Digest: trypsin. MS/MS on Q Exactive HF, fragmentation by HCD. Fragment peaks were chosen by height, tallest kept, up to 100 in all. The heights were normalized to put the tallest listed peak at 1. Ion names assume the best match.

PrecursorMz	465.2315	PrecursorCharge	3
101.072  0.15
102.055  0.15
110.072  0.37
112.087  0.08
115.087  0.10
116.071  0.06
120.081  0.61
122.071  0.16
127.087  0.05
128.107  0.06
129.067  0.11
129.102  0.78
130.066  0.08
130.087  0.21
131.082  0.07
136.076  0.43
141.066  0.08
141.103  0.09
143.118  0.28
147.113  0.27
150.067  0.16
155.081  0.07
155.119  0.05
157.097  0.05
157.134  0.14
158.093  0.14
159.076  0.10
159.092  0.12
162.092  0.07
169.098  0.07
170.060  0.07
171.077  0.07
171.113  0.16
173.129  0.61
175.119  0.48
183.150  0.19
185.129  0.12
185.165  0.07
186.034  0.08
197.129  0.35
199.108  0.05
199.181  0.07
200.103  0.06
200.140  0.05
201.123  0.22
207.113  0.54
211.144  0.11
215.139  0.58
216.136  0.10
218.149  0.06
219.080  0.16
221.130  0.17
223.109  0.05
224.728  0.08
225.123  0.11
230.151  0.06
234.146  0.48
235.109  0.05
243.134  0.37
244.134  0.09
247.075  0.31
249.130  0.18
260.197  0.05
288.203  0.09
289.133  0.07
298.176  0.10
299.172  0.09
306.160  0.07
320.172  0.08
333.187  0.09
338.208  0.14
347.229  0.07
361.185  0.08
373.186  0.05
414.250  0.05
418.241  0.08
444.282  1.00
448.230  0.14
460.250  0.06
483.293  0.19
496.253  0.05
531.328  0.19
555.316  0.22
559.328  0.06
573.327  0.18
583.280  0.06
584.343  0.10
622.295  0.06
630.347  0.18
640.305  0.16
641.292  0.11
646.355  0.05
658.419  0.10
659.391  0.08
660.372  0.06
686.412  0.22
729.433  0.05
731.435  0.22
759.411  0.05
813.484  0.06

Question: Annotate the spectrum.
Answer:
* 175.12 = y1
* 333.19 = y3
* 496.25 = y4
* 583.28 = y5
* 640.31 = y6
* 244.13 = b2
* 641.29 = b5
* 158.09 = y1-NH3
* 622.30 = y6-H2O
* 373.19 = b3-H2O
* 216.14 = a2
* 112.09 = immonium R-NH3
* 120.08 = immonium F
* 136.08 = immonium Y

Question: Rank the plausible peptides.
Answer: KDFSYLGSYGTR
Match probability: 99%
Likely interfering peptide: ELLEPISK (2+, m/z 464.77): y1 147.11, y2 234.15, b2 243.13, y3 347.23, y4 444.28, y5 573.33, y6 686.41